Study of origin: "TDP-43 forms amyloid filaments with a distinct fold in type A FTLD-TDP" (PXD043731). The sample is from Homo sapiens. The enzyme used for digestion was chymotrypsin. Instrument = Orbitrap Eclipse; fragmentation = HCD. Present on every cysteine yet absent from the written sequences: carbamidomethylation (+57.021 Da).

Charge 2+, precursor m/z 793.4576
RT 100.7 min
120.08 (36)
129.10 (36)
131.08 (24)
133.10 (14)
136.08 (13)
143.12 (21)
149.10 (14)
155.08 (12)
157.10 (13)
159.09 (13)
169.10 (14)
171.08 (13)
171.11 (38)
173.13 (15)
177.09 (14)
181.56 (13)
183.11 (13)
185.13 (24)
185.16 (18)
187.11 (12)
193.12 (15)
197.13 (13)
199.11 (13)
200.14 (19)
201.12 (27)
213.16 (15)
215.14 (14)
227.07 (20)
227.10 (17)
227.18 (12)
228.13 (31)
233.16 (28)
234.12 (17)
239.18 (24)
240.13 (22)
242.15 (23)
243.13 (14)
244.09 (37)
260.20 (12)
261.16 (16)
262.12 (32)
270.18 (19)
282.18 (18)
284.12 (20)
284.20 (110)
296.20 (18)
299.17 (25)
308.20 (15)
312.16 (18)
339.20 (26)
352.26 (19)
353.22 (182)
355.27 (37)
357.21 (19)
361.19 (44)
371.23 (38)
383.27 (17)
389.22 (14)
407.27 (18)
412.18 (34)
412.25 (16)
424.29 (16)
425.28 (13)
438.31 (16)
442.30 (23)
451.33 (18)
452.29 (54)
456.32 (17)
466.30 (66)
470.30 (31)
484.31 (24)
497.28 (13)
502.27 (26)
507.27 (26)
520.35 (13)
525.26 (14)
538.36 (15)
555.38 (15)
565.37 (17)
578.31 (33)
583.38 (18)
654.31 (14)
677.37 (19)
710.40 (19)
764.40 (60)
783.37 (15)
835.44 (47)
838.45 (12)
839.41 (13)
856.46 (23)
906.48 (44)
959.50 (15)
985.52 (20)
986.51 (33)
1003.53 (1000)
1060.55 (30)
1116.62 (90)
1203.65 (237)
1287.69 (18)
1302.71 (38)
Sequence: LGLVSLPAASVAGRQF (near certain)
PTMs: none
Chemical formula: C72H120N20O20
Monoisotopic mass: 1584.8988 Da
Matched intensity: 67%
From protein: Disabled homolog 2-interacting protein (DAB2IP, Q5VWQ8)
Neutral mass: 1584.901 Da
Matched peaks:
120.08 → Imm-F
143.12 → a2+
169.10 → internal-PA
171.11 → b2+
173.13 → internal-SL-CO
183.11 → internal-SL-H2O
185.16 → internal-LV-CO
187.11 → internal-VS
201.12 → internal-SL
213.16 → internal-LV
228.13 → internal-VAG
240.13 → internal-PAA
270.18 → internal-GLV
282.18 → internal-LPA
284.20 → b3+
353.22 → internal-LPAA
355.27 → a4+
357.21 → internal-GLVS
383.27 → b4+
442.30 → a5+
452.29 → b5-H2O+
470.30 → b5+
502.27 → y10++
507.27 → y4+
555.38 → a6+
565.37 → b6-H2O+
578.31 → y5+
583.38 → b6+
677.37 → y6+
764.40 → y7+
835.44 → y8+
906.48 → y9+
985.52 → y10-H2O+
986.51 → y10-NH3+
1003.53 → y10+
1116.62 → y11+
1203.65 → y12+
1302.71 → y13+